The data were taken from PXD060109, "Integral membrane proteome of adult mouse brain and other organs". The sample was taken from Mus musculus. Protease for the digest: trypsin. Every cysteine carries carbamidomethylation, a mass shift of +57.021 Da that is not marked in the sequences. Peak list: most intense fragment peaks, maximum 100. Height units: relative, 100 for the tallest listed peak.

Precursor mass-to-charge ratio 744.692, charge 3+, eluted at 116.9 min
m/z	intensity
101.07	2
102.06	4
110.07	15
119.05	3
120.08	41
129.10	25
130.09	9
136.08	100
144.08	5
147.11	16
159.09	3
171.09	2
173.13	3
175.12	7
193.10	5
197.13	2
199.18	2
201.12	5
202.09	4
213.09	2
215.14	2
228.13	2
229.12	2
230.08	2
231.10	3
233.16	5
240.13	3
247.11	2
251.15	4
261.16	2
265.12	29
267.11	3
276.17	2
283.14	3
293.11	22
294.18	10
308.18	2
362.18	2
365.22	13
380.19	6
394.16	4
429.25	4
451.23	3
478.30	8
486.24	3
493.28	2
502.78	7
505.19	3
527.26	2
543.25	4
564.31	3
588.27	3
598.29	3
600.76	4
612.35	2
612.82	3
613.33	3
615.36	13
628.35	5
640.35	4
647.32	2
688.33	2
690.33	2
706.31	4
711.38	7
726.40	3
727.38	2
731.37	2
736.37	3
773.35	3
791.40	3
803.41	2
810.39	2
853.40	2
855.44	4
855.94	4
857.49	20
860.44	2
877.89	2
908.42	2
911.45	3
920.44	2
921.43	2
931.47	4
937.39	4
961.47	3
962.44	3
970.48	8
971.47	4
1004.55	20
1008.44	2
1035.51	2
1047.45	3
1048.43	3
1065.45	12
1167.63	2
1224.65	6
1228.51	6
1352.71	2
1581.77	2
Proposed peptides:
- YETEKNN[Deamidated]GAGYFLEHLAFK (confidence 75%)
- YETEKN[Deamidated]NGAGYFLEHLAFK (confidence 25%)
From protein: Cytochrome b-c1 complex subunit 1, mitochondrial (Uqcrc1, Q9CZ13)
Residues: 81-99
Neutral mass: 2231.054 Da
Fragment ions (best match):
mz,ion
102.06,Imm-E
110.07,Imm-H
120.08,Imm-F
129.10,y1-H2O
130.09,y1-NH3
136.08,Imm-Y
147.11,y1
213.09,ET-H2O internal
230.08,NN[Deamidated] internal
231.10,ET internal
233.16,FL-CO internal
251.15,HL internal
261.16,FL internal
265.12,a2
267.11,EH internal
276.17,y2-H2O
293.11,b2
294.18,y2
308.18,y5++
362.18,LEH-H2O internal
365.22,y3
380.19,LEH internal
394.16,b3
429.25,y7++
451.23,EHLA internal
478.30,y4
493.28,LEHL internal
502.78,y8++
505.19,b4-H2O
527.26,FLEH internal
612.82,y10++
613.33,y10++ isotope
615.36,y5
647.32,y17+++
726.40,y6-H2O
727.38,y6-NH3
855.44,y15++
855.94,y15++ isotope
857.49,y7
877.89,b15++
911.45,y16-NH3++
937.39,b8
961.47,y17-H2O++
970.48,y17++
1004.55,y8
1008.44,b9
1047.45,b10-H2O
1048.43,b10-NH3
1065.45,b10
1167.63,y9
1224.65,y10
1228.51,b11
1352.71,y12
1581.77,y14